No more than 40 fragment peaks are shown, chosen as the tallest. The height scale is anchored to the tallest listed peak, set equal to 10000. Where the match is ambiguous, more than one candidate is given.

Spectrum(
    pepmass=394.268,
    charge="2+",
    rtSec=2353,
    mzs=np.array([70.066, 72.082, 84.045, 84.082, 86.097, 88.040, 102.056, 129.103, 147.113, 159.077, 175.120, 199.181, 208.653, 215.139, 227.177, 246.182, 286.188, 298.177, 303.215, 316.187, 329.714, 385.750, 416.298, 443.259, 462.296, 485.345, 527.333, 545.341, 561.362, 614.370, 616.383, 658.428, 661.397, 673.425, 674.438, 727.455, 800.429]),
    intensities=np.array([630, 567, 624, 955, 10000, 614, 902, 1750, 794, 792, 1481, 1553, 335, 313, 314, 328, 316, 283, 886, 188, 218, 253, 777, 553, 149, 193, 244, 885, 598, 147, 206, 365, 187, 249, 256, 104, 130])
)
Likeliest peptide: LITTIVK (strong)
Mods: none; Share of listed intensity explained: 61%; Cleavages seen: 3 of 6; Taxon: Plasmodium falciparum
Ion assignments:
m/z 72.082: V immonium
m/z 84.082: K-NH3 immonium
m/z 86.097: L/I immonium
m/z 129.103: y1-H2O
m/z 147.113: y1
m/z 199.181: a2
m/z 215.139: int(IT)
m/z 227.177: b2
m/z 246.182: y2
m/z 298.177: int(ITT-H2O)
m/z 316.187: int(ITT)
m/z 561.362: y5

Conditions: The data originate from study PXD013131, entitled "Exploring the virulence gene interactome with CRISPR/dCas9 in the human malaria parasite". Derived from Plasmodium falciparum 3D7. Sample details: strain: 3D7. Protease for the digest: trypsin. Tandem mass spectra were obtained on Q Exactive HF-X by means of HCD fragmentation.